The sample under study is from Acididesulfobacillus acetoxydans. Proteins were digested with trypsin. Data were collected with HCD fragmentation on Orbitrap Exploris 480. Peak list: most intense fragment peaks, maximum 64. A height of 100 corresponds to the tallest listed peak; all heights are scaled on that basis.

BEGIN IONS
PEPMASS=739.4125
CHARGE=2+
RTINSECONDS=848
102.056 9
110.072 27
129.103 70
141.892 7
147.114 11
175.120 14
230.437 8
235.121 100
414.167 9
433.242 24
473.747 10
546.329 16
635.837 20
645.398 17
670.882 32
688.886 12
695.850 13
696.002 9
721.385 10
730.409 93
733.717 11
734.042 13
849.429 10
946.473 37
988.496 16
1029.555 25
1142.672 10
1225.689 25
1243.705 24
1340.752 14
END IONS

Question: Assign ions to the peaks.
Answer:
m/z 235.121: b2
m/z 730.409: parent-18^2+
m/z 129.103: y1-18
m/z 670.882: y14^2+
m/z 110.072: imm H
m/z 1225.689: y13-18
m/z 1243.705: y13
m/z 433.242: y5
m/z 645.398: y7
m/z 546.329: y6
m/z 1340.752: y14
m/z 147.114: y1
m/z 1142.672: y12

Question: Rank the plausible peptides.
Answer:
#1 HPTIGNNVVIGTGAK, probability 99%

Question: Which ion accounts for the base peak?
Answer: The signal at m/z 235.121 is annotated b2: the first 2 residues (HP), charge 1+.

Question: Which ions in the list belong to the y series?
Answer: y1, y5, y6, y7, y12, y13 and y14.

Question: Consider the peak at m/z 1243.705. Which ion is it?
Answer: Identity of m/z 1243.705: y13 - the last 13 residues (TIGNNVVIGTGAK), charge 1+.

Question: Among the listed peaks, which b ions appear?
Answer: b2.